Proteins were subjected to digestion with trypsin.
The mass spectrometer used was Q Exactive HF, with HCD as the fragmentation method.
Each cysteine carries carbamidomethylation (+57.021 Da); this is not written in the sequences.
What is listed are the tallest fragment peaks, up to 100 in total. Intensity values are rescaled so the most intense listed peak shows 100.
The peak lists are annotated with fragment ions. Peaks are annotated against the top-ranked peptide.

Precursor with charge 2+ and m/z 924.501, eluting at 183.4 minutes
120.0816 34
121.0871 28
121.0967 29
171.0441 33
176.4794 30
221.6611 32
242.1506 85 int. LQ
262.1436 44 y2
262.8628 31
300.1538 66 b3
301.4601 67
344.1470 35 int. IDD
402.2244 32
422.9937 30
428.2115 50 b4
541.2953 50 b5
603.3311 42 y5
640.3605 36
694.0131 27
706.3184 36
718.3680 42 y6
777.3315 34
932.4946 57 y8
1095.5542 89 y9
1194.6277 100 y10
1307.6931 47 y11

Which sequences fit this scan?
{"ADLQLLVYTIDDLIDK": "very high, 99%"}

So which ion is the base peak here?
It is y10 at m/z 1194.6277: the last 10 residues (VYTIDDLIDK), charge 1+.

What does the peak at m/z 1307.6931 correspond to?
Assignment for m/z 1307.6931: y11, i.e. the last 11 residues (LVYTIDDLIDK), charge 1+.

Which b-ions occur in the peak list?
b3, b4 and b5.